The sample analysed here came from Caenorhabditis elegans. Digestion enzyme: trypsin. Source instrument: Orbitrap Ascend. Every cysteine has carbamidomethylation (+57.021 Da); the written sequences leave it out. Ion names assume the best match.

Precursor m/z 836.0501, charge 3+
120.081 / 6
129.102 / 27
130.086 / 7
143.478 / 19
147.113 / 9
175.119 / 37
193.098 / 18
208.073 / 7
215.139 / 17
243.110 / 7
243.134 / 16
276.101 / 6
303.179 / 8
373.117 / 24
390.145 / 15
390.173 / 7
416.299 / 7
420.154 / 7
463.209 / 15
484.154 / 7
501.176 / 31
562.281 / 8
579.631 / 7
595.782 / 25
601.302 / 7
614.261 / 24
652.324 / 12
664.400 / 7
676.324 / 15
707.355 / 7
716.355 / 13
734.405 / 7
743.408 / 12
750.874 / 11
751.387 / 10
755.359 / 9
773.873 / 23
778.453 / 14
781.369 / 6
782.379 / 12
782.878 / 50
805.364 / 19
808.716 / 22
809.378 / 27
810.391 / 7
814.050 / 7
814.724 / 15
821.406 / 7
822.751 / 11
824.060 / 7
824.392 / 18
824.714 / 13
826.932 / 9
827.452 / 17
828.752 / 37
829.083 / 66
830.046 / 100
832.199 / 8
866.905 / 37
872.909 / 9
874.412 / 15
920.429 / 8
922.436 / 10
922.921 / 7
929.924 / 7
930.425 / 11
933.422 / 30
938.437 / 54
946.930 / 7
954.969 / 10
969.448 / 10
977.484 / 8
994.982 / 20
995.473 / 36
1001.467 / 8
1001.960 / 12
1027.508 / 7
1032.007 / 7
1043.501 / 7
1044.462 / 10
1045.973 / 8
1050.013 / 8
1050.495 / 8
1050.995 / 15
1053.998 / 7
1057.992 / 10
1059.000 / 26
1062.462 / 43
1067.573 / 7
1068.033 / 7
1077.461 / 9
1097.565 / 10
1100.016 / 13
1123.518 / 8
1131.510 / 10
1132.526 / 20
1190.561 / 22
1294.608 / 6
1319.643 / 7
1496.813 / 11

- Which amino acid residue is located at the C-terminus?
  R, that is, arginine.

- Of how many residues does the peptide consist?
  Peptide length = 19 residues.

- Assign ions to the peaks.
  y1 (175.119), y2 (303.179), y3 (463.209), y4 (562.281), y5 (676.324), y6 (805.364), y7 (933.422), y8 (1062.462), y9 (1190.561), y9(2+) (595.782), y10(2+) (652.324), y11(2+) (716.355), y12(2+) (773.873), y13(2+) (866.905), y14(2+) (938.437), y15(2+) (994.982), y16(2+) (1059.000), y17(2+) (1132.526), y17(3+) (755.359), b2 (243.110), b3 (390.145), y8-H2O (1044.462), y11-H2O(2+) (707.355), y14-NH3(2+) (929.924), y16-H2O(2+) (1050.013), y16-NH3(2+) (1050.495), y17-H2O(2+) (1123.518), b3-NH3 (373.117), b4-NH3 (501.176), b5-NH3 (614.261), precursor-CH4SO(3+) (814.724), precursor-H2O(3+) (830.046), internal M[+15.9949]Q (276.101), y14-NH3(2+) isotope (930.425), y16-NH3(2+) isotope (1050.995)

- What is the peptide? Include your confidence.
  QNM[+15.9949]QLE[+14.0157]WDQLKEQENVCQR - 90%